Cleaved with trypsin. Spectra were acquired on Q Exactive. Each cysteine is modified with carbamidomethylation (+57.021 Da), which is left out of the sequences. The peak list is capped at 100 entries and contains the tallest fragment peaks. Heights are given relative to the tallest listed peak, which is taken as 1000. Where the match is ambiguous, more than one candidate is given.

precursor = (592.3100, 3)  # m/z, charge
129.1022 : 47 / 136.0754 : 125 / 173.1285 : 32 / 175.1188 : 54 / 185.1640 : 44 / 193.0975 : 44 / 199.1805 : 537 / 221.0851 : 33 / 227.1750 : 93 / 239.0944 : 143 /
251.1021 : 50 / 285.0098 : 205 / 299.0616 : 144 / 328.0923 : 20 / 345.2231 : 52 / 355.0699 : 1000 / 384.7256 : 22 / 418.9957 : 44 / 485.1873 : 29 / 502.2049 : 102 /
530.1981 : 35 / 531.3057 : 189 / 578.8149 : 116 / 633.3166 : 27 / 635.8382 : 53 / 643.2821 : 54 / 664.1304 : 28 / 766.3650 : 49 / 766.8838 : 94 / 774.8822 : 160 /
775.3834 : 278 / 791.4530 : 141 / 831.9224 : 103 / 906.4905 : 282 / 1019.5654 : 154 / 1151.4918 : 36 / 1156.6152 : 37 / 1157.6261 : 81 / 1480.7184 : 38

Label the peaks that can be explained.
136.08 = imm Y, 175.12 = y1, 199.18 = a2, 227.18 = b2, 345.22 = y3, 530.20 = internal-DYNH, 531.31 = y4, 578.81 = y9++, 635.84 = y10++, 766.37 = y12-NH3++, 774.88 = y12++, 775.38 = y12++ M+1, 791.45 = y6, 906.49 = y7, 1019.57 = y8, 1156.62 = y9

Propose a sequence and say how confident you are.
LIDYNHLDFIWGLR [90%]

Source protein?
Lipase lipl-1 (lipl-1, Q93789), residues 371 to 384.

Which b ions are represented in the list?
b2.

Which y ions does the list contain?
y1, y3, y4, y6, y7, y8, y9, y10 and y12.